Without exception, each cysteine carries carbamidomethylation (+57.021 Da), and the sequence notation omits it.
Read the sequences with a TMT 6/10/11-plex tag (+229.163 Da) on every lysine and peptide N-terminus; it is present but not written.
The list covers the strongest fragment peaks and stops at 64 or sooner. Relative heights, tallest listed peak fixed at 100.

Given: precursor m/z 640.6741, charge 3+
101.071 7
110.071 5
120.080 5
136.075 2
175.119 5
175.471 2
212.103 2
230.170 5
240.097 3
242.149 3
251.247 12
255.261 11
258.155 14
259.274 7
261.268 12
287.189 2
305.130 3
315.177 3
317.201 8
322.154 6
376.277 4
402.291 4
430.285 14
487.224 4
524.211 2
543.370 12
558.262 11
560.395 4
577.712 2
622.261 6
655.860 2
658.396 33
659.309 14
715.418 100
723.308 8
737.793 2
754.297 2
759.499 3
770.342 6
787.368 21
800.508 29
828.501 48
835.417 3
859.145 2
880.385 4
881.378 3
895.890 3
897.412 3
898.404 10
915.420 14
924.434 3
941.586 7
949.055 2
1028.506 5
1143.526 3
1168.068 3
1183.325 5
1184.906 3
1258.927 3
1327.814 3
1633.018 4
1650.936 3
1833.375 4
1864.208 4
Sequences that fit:
* SLIDGILQQTANDM[+15.9949]R, secure
Molecular formula: C77[13C]4H139N22[15N]O28S; Calculated mass: 1918.9985 Da; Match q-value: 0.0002; Taxon: Mytilus galloprovincialis; Precursor neutral mass: 1919.000 Da
Fragment ions:
101.071	imm(Q)
175.119	y1
230.170	whole tag
242.149	internal LQ
258.155	y2-CH4SO
305.130	y2-NH3
317.201	b1
322.154	y2
402.291	a2
430.285	b2
487.224	y4-CH4SO
543.370	b3
558.262	y5-CH4SO
622.261	y5
658.396	b4
659.309	y6-CH4SO
715.418	b5
723.308	y6
787.368	y7-CH4SO
800.508	a6
828.501	b6
915.420	y8-CH4SO
941.586	b7
1028.506	y9-CH4SO

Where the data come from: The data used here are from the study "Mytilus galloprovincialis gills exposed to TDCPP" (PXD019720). Taxon: Mytilus galloprovincialis. Sample conditions: run type: fraction series; material: gills; mixed conditions: control, solvent control (acetone) and TDCPP 10 µg/L at 7 and 28 days; extract: high pH reversed-phase peptide fraction; fraction: fraction 6. Protein cleavage by trypsin. Measurements were performed with LTQ Orbitrap Elite as the instrument.